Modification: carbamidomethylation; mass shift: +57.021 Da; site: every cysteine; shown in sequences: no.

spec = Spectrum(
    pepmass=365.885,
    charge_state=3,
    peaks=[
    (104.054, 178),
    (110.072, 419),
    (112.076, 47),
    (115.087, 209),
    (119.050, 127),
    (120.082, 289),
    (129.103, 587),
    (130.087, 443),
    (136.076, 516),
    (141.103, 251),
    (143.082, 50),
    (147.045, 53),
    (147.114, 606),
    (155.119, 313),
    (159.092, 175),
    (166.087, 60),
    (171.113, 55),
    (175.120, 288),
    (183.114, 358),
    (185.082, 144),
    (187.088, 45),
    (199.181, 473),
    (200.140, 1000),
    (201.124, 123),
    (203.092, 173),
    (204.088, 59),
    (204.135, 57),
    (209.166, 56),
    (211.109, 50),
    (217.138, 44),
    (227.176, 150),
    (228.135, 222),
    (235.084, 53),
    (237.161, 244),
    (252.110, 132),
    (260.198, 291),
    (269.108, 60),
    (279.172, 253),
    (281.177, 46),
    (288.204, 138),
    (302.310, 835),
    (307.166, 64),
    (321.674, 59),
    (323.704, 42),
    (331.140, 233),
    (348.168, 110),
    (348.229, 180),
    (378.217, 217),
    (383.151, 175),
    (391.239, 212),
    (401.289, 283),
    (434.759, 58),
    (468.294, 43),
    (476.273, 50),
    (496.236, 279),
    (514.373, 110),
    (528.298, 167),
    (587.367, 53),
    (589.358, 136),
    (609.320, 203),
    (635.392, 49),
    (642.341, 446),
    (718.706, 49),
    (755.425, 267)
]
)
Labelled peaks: 147.114 -> y1; 260.198 -> y2; 391.239 -> y3; 528.298 -> y4; 642.341 -> y5; 321.674 -> y5++; 755.425 -> y6; 378.217 -> y6++; 434.759 -> y7++; 228.135 -> b2; 129.103 -> y1-H2O; 130.087 -> y1-NH3; 211.109 -> b2-NH3; 200.140 -> a2; 383.151 -> int. NHM; 496.236 -> int. LNHM; 104.054 -> imm M; 110.072 -> imm H
Interpretation: NLLLNHMIK
ID confidence: 99%
Molecular formula: C49H86N14O12S
Calculated monoisotopic mass: 1094.6270 Da
Bond coverage: 7 of 8
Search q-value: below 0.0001
Protein match: Transforming growth factor-beta-induced protein ig-h3 (TGFBI, P55906)
Residues: 433-441
Measured neutral mass: 1094.633 Da
Stretches of unproven order: N1-L2

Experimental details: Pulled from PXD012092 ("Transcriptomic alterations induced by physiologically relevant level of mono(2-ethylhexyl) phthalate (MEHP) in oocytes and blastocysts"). Organism: Bos taurus. The study tests whether a physiologically relevant residual level of MEHP (20 nM) during in vitro maturation of bovine oocytes alters the oocytes and the blastocysts derived from them. The oocytes were matured with or without MEHP for 22 h, and a feasibility proteomic comparison was made on pools of 200 mature oocytes per group (control and MEHP). Pooled oocytes lysed in 8 M urea, reduced, alkylated, trypsin digested, desalted on Oasis HLB; nanoAcquity UPLC with a T3 HSS C18 column and a 155 min gradient; Q Exactive HF, DDA Top20. Recorded for this sample: material: in vitro matured oocytes (pool of 200). Protease for the digest: trypsin.